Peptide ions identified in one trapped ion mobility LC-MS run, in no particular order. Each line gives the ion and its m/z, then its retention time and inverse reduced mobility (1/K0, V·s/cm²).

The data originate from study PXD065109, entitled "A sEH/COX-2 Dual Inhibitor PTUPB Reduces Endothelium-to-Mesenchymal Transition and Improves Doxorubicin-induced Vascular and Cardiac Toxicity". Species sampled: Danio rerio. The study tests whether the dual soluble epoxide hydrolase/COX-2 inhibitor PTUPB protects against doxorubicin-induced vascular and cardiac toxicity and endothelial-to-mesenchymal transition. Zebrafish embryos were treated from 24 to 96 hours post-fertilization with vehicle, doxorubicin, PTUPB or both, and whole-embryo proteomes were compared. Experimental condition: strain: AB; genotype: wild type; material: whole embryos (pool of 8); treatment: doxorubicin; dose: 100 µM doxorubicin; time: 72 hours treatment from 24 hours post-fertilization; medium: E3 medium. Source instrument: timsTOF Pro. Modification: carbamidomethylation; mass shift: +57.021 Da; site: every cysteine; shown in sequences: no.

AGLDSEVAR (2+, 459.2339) RT 24.0 min; 1/K0 = 0.787
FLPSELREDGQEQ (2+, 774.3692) RT 61.6 min; 1/K0 = 0.983
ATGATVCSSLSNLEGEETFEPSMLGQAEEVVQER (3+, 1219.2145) RT 66.9 min; 1/K0 = 1.160
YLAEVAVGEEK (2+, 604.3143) RT 60.9 min; 1/K0 = 0.868
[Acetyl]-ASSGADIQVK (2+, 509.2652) RT 33.6 min; 1/K0 = 0.849
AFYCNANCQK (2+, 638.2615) RT 23.0 min; 1/K0 = 0.913
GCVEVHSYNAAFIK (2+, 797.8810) RT 67.8 min; 1/K0 = 1.065
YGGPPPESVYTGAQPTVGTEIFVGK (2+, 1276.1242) RT 66.9 min; 1/K0 = 1.295
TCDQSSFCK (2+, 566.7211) RT 19.6 min; 1/K0 = 0.836
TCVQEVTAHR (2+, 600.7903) RT 21.2 min; 1/K0 = 0.876
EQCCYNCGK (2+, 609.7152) RT 16.6 min; 1/K0 = 0.859
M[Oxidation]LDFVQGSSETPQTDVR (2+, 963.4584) RT 59.9 min; 1/K0 = 1.096
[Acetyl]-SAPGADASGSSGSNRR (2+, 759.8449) RT 18.2 min; 1/K0 = 1.028
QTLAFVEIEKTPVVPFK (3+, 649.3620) RT 68.4 min; 1/K0 = 0.903
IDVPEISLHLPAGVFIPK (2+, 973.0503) RT 69.7 min; 1/K0 = 1.217
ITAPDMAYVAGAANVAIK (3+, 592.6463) RT 67.1 min; 1/K0 = 0.866
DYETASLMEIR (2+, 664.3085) RT 66.8 min; 1/K0 = 0.907
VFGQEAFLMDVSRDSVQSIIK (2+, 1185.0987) RT 68.8 min; 1/K0 = 1.389
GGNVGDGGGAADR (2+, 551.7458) RT 15.3 min; 1/K0 = 0.819
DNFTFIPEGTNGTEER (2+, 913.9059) RT 64.8 min; 1/K0 = 1.044
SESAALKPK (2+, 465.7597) RT 17.5 min; 1/K0 = 0.800
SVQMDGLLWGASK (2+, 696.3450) RT 67.4 min; 1/K0 = 0.950
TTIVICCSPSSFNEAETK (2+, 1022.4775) RT 60.3 min; 1/K0 = 1.120
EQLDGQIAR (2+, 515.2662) RT 24.7 min; 1/K0 = 0.832
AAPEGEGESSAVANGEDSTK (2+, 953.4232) RT 42.4 min; 1/K0 = 1.047
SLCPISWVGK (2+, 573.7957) RT 67.4 min; 1/K0 = 0.852
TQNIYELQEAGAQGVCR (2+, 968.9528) RT 56.8 min; 1/K0 = 1.078
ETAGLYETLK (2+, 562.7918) RT 63.1 min; 1/K0 = 0.864
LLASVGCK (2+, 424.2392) RT 26.0 min; 1/K0 = 0.751
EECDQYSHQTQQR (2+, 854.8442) RT 17.7 min; 1/K0 = 0.994
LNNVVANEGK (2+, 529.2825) RT 22.5 min; 1/K0 = 0.824
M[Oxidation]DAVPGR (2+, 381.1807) RT 18.2 min; 1/K0 = 0.736
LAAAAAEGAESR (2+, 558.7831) RT 21.5 min; 1/K0 = 0.828
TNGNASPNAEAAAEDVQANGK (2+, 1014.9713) RT 46.1 min; 1/K0 = 1.109
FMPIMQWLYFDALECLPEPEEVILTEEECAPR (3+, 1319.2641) RT 69.1 min; 1/K0 = 1.156
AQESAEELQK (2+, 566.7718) RT 20.1 min; 1/K0 = 0.849
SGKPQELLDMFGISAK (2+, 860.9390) RT 68.6 min; 1/K0 = 1.070
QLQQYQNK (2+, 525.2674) RT 18.4 min; 1/K0 = 0.829
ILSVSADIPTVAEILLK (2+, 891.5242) RT 68.6 min; 1/K0 = 1.106
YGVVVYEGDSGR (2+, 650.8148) RT 59.2 min; 1/K0 = 0.910
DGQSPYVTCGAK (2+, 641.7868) RT 23.0 min; 1/K0 = 0.900
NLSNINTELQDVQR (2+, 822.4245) RT 60.9 min; 1/K0 = 1.020
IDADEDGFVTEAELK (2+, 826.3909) RT 63.6 min; 1/K0 = 1.028
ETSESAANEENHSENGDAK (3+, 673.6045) RT 16.8 min; 1/K0 = 0.803
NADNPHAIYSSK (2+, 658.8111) RT 21.3 min; 1/K0 = 0.929
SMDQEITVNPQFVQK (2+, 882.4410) RT 61.0 min; 1/K0 = 1.051
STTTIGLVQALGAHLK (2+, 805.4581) RT 68.9 min; 1/K0 = 1.116